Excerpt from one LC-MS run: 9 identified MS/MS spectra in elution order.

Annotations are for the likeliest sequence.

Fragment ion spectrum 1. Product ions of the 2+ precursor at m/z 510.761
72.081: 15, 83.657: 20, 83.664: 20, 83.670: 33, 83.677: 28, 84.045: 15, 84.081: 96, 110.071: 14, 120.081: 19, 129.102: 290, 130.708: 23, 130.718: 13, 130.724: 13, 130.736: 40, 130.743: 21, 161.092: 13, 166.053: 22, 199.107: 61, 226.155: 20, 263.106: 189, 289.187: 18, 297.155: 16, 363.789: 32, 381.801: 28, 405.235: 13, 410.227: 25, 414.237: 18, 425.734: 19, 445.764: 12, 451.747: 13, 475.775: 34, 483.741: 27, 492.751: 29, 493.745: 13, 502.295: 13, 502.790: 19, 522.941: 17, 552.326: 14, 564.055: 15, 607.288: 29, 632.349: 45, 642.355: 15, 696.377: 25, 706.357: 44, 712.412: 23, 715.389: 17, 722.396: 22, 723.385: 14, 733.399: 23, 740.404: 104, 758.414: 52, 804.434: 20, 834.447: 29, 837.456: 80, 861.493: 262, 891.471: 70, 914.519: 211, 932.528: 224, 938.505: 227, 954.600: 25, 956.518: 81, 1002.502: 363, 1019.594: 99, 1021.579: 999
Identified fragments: {"y1": 166.053, "y2": 263.106, "y5": 607.288, "y6": 706.357, "y7": 834.447, "y8": 891.471, "b4": 414.237, "b7": 758.414, "y6-CH4SO": 642.355, "b3-H2O": 297.155, "b4-NH3++": 199.107, "b5-H2O": 552.326, "b7-H2O": 740.404, "b8-H2O": 837.456, "V immonium": 72.081, "E-H2O immonium": 84.045, "K-NH3 immonium": 84.081}
Interpretation: EGKVRSTPM(+15.99)
Match confidence: 99%
PTMs: oxidation on M9
Molecular formula: C41H73N13O15S
Bonds covered: 6 of 8
Organism: Homo sapiens
Observed mass: 1019.507 Da
Order not shown by the fragments: R5-T7
Probable co-eluting peptide: FAREKTKAA, charge 2, m/z 511.29; its peaks: y2 161.092, y3 289.187, b5 632.349, b6 733.399, b7 861.493, b8 932.528

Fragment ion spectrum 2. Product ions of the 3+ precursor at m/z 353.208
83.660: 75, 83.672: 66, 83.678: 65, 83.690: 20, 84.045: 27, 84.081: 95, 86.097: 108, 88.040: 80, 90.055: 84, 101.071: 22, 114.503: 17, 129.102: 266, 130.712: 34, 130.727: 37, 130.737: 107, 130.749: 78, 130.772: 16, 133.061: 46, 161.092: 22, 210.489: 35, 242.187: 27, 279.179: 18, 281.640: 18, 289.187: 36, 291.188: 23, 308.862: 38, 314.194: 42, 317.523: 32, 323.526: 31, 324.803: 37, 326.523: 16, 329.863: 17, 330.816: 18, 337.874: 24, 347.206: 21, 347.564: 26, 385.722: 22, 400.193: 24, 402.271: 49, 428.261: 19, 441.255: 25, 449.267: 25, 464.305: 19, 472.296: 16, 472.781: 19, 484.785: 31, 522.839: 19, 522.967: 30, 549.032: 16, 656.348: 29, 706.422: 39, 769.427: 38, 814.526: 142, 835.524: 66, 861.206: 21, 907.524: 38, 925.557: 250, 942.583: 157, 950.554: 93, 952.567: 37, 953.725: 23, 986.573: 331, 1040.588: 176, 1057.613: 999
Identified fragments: {"y1": 90.055, "y2": 161.092, "y3": 289.187, "y4": 402.271, "y7": 814.526, "y8": 942.583, "b3": 400.193, "b5": 656.348, "b6": 769.427, "b7++": 449.267, "b8++": 484.785, "y8-NH3": 925.557, "b8-H2O": 950.554, "a1": 88.040, "precursor-H2O+++": 347.206, "precursor": 1057.613, "Q-NH3 immonium": 84.045, "K-NH3 immonium": 84.081, "L/I immonium": 86.097, "Q immonium": 101.071}
Interpretation: DQRQKIKAA
Match confidence: 99%
PTMs: none
Molecular formula: C44H80N16O14
Bonds covered: 7 of 8
Organism: Homo sapiens
Observed mass: 1056.602 Da
Order not shown by the fragments: Q4-K5

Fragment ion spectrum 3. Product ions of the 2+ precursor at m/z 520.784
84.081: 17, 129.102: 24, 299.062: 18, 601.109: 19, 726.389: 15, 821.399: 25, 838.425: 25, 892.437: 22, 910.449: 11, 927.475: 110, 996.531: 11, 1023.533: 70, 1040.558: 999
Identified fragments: {"y6": 726.389, "b7": 838.425, "b7-NH3": 821.399, "b8-NH3": 892.437, "precursor": 1040.558}
Interpretation: SARHRTEAL
Match confidence: 90%
PTMs: none
Molecular formula: C42H73N17O14
Bonds covered: 2 of 8
Organism: Homo sapiens
Observed mass: 1039.553 Da
Order not shown by the fragments: S1-R3, H4-E7, A8-L9

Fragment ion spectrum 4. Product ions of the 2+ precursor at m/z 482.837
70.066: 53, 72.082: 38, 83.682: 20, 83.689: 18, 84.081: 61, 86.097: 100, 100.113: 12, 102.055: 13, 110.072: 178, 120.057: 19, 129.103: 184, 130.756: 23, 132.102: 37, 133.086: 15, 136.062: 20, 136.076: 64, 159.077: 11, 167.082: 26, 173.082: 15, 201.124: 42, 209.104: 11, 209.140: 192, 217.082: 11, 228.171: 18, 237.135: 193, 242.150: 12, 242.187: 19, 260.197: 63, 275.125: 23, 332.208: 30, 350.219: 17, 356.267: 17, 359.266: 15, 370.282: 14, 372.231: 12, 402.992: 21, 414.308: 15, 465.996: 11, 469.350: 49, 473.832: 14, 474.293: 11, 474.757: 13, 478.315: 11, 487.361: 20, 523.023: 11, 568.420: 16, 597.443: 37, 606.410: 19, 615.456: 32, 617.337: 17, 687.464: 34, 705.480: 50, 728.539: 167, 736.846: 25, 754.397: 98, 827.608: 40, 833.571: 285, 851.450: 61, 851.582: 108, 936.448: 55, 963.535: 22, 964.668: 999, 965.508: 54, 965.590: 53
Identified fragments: {"y1": 132.102, "y2": 260.197, "y3": 359.266, "y4": 487.361, "y5": 615.456, "y6": 728.539, "y7": 827.608, "y7++": 414.308, "b2": 237.135, "b3": 350.219, "b4": 478.315, "b5": 606.410, "b6": 705.480, "b7": 833.571, "y2-H2O": 242.187, "y4-H2O": 469.350, "b3-H2O": 332.208, "b6-H2O": 687.464, "a2": 209.140, "precursor-H2O++": 473.832, "precursor": 964.668, "int(KKV)": 356.267, "int(LKK)": 370.282, "V immonium": 72.082, "K-NH3 immonium": 84.081, "L/I immonium": 86.097, "H immonium": 110.072}
Interpretation: HVLKKVKL
Match confidence: 99%
PTMs: none
Molecular formula: C46H85N13O9
Bonds covered: 7 of 7
Organism: Homo sapiens
Observed mass: 963.659 Da
Order not shown by the fragments: none

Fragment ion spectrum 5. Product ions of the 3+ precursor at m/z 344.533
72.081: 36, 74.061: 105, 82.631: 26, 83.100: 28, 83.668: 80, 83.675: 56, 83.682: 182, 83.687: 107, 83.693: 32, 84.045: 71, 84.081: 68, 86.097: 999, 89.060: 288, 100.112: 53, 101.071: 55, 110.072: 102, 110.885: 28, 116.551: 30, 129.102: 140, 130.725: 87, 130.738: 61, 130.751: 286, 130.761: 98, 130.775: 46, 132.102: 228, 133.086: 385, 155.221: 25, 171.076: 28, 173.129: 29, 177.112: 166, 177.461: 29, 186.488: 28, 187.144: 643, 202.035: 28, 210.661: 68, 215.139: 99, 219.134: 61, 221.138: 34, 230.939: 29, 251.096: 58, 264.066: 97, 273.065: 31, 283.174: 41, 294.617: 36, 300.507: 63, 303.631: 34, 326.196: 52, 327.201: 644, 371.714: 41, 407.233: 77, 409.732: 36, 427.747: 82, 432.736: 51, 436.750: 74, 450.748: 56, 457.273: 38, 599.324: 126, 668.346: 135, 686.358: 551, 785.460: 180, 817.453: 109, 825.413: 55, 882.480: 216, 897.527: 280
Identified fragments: {"y1": 132.102, "y2": 219.134, "y7": 817.453, "b2": 215.139, "b4": 457.273, "b6++": 371.714, "b7++": 407.233, "b8++": 450.748, "b8-H2O": 882.480, "a1": 74.061, "a2": 187.144, "E-H2O immonium": 84.045, "K-NH3 immonium": 84.081, "L/I immonium": 86.097}
Interpretation: TLKNREASL
Match confidence: 98%
PTMs: none
Molecular formula: C43H78N14O15
Bonds covered: 5 of 8
Organism: Homo sapiens
Observed mass: 1030.577 Da
Order not shown by the fragments: T1-L2, K3-N4, R5-E6

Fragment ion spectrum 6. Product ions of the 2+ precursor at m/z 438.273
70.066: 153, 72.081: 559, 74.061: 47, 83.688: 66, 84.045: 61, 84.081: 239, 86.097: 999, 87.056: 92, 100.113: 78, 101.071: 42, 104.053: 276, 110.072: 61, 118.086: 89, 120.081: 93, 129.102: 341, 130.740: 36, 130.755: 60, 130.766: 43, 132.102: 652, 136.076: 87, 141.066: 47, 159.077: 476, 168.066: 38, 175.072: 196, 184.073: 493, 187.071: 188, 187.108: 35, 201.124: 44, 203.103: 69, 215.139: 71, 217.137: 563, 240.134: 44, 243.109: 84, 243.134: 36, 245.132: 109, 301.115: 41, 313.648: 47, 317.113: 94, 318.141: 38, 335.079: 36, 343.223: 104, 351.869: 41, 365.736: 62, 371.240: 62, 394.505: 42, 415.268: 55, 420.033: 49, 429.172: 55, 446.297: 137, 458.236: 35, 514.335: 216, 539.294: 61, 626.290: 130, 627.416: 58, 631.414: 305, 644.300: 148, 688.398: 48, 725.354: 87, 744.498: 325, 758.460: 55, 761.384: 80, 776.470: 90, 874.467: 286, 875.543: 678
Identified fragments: {"y1": 118.086, "y4": 446.297, "y6": 631.414, "y7": 744.498, "b2": 245.132, "b7": 758.460, "y4-NH3++": 215.139, "a2": 217.137, "precursor": 875.543, "int(GKKT)": 415.268, "V immonium": 72.081, "T immonium": 74.061, "K-NH3 immonium": 84.081, "L/I immonium": 86.097, "M immonium": 104.053}
Interpretation: MLGKKTVV
Match confidence: 85%
PTMs: none
Molecular formula: C39H74N10O10S
Bonds covered: 4 of 7
Organism: Homo sapiens
Observed mass: 874.531 Da
Order not shown by the fragments: G3-K4, K5-V7

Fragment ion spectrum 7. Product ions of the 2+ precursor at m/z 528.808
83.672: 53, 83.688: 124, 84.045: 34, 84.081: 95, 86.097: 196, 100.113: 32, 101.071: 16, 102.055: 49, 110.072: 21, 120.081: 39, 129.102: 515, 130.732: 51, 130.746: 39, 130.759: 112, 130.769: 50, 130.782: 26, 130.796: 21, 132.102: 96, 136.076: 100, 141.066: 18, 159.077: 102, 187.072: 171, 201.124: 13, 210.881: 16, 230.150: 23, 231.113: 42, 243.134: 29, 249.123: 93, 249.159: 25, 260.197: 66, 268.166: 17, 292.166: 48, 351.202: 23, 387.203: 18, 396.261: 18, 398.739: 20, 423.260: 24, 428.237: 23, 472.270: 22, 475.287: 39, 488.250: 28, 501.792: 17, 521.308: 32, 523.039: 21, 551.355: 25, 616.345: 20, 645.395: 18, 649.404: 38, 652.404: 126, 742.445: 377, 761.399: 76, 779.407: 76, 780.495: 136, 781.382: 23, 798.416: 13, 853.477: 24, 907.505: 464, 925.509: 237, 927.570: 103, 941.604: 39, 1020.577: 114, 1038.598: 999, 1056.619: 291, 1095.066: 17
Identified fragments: {"y1": 132.102, "y2": 260.197, "y3": 423.260, "y4": 551.355, "y5": 652.404, "y6": 780.495, "y7": 927.570, "b7": 925.509, "b3-H2O": 387.203, "b4-H2O": 488.250, "b5-H2O": 616.345, "b6-H2O": 779.407, "b7-H2O": 907.505, "a1": 102.055, "a2": 249.123, "int(KTKY)": 521.308, "E-H2O immonium": 84.045, "K-NH3 immonium": 84.081, "L/I immonium": 86.097, "F immonium": 120.081, "Y immonium": 136.076}
Interpretation: EFKTKYKL
Match confidence: 85%
Other candidates: EFKTKYKI, probability 15%
Mass alone cannot separate the I and L versions.
PTMs: none
Molecular formula: C51H81N11O13
Bonds covered: 7 of 7
Observed mass: 1055.601 Da
Order not shown by the fragments: none

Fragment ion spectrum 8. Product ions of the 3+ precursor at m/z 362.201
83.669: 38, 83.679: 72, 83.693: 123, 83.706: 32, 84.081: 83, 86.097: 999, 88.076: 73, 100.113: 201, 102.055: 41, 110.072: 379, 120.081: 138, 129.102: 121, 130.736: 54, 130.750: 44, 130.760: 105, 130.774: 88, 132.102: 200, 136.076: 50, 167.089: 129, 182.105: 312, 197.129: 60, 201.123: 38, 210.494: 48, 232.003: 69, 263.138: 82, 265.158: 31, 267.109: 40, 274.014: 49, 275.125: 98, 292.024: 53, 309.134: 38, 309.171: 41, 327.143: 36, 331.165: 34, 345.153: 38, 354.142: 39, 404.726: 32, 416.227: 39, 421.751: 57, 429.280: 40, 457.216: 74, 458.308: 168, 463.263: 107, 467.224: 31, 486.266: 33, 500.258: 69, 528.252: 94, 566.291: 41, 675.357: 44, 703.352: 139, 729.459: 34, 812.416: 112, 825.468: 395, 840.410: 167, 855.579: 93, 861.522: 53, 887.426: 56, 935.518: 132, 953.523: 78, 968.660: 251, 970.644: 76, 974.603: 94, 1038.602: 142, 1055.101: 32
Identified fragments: {"y1": 132.102, "b2": 267.109, "b3": 354.142, "b4": 467.224, "b5": 566.291, "b6": 703.352, "b7": 840.410, "a6": 675.357, "a7": 812.416, "L/I immonium": 86.097, "E immonium": 102.055, "H immonium": 110.072}
Interpretation: HESLVHHIL
Match confidence: 99%
PTMs: none
Molecular formula: C49H77N15O13
Bonds covered: 7 of 8
Organism: Homo sapiens
Observed mass: 1083.581 Da
Order not shown by the fragments: H1-E2

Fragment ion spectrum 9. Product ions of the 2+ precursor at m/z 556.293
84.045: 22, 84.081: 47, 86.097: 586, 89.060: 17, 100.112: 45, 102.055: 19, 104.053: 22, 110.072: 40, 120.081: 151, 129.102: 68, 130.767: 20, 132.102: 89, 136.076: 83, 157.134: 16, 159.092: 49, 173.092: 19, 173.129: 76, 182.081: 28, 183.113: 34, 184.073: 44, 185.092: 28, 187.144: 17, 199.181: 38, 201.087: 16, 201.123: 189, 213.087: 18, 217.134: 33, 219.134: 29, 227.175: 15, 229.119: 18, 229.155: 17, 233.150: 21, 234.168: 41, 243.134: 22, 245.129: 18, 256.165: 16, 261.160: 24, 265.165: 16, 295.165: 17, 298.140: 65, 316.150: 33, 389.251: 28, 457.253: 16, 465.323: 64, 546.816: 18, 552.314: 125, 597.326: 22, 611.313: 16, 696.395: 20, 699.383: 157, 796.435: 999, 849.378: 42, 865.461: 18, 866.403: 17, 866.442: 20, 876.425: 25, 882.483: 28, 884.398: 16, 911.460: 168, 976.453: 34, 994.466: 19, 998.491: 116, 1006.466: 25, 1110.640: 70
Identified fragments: {"y1": 132.102, "y2": 233.150, "y3": 389.251, "y4": 552.314, "y5": 699.383, "y6": 796.435, "y7": 911.460, "y8": 998.491, "b2": 201.123, "b3": 316.150, "b2-H2O": 183.113, "b3-H2O": 298.140, "a2": 173.129, "int(DP-CO)": 185.092, "int(DP)": 213.087, "int(PF-CO)": 217.134, "int(PF)": 245.129, "L/I immonium": 86.097, "F immonium": 120.081, "Y immonium": 136.076}
Interpretation: LSDPFYRTL
Match confidence: 99%
PTMs: none
Molecular formula: C52H78N12O15
Bonds covered: 8 of 8
Observed mass: 1110.571 Da
Order not shown by the fragments: none

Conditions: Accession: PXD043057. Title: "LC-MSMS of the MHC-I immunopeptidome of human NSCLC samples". Sample: Homo sapiens. Sample details: material: lung tumor tissue; clinical group: non-small cell lung carcinoma; extract: MHC class I immunoprecipitation (W6/32), eluted peptides. These peptides were analyzed without prior protease digestion. Run on orbitrap.